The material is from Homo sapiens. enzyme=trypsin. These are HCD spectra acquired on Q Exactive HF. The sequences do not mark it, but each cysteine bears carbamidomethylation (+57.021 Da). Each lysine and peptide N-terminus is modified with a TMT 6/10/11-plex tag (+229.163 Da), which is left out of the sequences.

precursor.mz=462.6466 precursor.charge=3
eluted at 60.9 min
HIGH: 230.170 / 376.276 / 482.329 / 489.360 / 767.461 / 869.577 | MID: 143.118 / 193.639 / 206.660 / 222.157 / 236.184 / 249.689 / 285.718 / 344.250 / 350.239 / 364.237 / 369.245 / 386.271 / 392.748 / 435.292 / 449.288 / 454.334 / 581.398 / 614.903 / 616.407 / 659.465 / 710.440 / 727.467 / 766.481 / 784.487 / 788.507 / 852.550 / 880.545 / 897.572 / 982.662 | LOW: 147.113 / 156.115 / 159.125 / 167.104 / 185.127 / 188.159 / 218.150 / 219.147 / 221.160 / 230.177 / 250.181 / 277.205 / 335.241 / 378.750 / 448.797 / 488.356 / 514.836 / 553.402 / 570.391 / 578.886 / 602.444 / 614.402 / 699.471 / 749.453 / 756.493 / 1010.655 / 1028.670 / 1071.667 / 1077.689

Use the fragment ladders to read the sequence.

The precursor m/z of 462.6466 at charge 3+ translates to a neutral mass of 1384.918 Da.

y series, read from the C-terminus, beginning at water plus a proton (19.018):
y1 376.276: +357.258 = K(+229.16)
y2 489.360: +113.084 = L/I
y3 602.444: +113.084 = L/I
y4 659.465: +57.021 = G
y5 788.507: +129.042 = E
Gap from the last y ion to MH+: 597.42 = a gap of unknown composition

b ions in order from the N-terminus, measured from a proton (1.007):
b1 386.271: +385.264 = R with the terminal +229.16
b ion 727.467: +341.196 = a gap of unknown composition
b ion 784.487: +57.020 = G
b ion 897.572: +113.085 = L/I
b ion 1010.655: +113.083 = L/I
Between the last b ion and the whole peptide (MH+ - H2O): 357.26 = K(+229.16)

b 386.271 plus y 788.507 differs from the neutral mass plus two protons by 212.15 = a mass that would fit L/I + V

From these steps alone: R[212.15]EGLLK. L stands for leucine or isoleucine, which have the same mass.

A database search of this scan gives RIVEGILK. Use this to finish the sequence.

The gap of 212.15 is IV, calculated 212.152.
Total: 1384.917 Da calculated, 1384.918 Da from the precursor.

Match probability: 99%
Ion assignments: 193.639 (b1^2), 230.170 (cleaved tag), 250.181 (b2^2), 364.237 (b4^2), 376.276 (y1), 386.271 (b1), 392.748 (b5^2), 449.288 (b6^2), 482.329 (b2-NH3), 489.360 (y2), 581.398 (b3-NH3), 602.444 (y3), 659.465 (y4), 699.471 (a4), 710.440 (b4-NH3), 727.467 (b4), 756.493 (a5), 766.481 (b5-H2O), 767.461 (b5-NH3), 784.487 (b5), 788.507 (y5), 869.577 (a6), 880.545 (b6-NH3), 897.572 (b6), 982.662 (a7), 1010.655 (b7)